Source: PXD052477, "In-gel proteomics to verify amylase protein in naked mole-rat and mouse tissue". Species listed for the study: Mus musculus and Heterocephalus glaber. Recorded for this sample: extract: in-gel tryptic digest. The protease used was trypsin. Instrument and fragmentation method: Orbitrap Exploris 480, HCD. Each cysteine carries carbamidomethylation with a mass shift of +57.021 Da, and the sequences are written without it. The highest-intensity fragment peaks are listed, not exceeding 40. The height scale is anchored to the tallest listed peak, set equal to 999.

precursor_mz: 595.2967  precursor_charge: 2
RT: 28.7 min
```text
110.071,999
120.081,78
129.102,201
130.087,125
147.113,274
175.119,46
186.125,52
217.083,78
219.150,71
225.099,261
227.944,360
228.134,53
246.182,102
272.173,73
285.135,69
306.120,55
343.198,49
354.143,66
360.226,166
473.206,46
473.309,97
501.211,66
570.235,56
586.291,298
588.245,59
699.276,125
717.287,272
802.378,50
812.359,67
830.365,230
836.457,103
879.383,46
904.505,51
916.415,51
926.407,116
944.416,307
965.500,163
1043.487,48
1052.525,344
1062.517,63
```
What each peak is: 110.071 is immonium H, 120.081 is immonium F, 129.102 is y1-H2O+, 130.087 is y1-NH3+, 147.113 is y1+, 217.083 is SE internal, 225.099 is b2+, 228.134 is LN internal, 246.182 is y2+, 343.198 is y3-NH3+, 354.143 is b3+, 360.226 is y3+, 473.309 is y4+, 501.211 is b4+, 570.235 is b5-H2O+, 586.291 is precursor-H2O++, 588.245 is b5+, 699.276 is b6-H2O+, 717.287 is b6+, 802.378 is a7+, 812.359 is b7-H2O+, 830.365 is b7+, 836.457 is y7+, 916.415 is a8+, 926.407 is b8-H2O+, 944.416 is b8+, 965.500 is y8+, 1043.487 is b9+, 1052.525 is y9+
Match: HSEFSELNVK (secure, 99%)
Precursor error: +1.1 ppm | Intensity explained: 84% | Bond coverage: 9 of 9 | Neutral mass: 1188.579 Da | Order taken from the database: none